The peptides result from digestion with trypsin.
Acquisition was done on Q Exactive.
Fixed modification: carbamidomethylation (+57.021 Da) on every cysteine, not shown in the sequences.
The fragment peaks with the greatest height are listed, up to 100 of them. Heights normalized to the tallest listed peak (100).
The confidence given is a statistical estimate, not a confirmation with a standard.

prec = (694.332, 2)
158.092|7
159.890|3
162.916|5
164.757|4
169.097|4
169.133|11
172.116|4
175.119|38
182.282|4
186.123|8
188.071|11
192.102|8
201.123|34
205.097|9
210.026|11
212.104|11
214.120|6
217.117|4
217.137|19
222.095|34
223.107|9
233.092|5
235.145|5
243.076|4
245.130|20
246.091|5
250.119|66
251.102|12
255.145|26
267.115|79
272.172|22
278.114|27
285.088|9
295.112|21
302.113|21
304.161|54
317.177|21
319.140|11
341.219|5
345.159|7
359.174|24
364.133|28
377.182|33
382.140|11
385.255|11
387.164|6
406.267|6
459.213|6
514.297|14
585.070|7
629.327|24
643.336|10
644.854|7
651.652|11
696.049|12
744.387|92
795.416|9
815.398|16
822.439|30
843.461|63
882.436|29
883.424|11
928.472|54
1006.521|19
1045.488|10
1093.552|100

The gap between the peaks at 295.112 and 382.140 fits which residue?
The distance between the peaks is 87.028, which fits the residue mass of serine (S), 87.032.

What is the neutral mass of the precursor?
M = (m/z − 1.00728) × 2 = 1386.649 Da.

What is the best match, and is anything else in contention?
1. MYSYVTEELPR | confident

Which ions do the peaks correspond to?
175.119 y1, 272.172 y2, 385.255 y3, 514.297 y4, 643.336 y5, 744.387 y6, 843.461 y7, 1006.521 y8, 1093.552 y9, 295.112 b2, 382.140 b3, 158.092 y1-NH3, 255.145 y2-NH3, 364.133 b3-H2O, 267.115 a2, 201.123 internal VT, 223.107 internal YS-CO, 233.092 internal YS-H2O, 251.102 internal YS

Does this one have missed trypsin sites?
Zero.

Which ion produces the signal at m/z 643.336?
At m/z 643.336 the ion is y5, which denotes the last 5 residues (EELPR), charge 1+.

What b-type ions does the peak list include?
b2 and b3.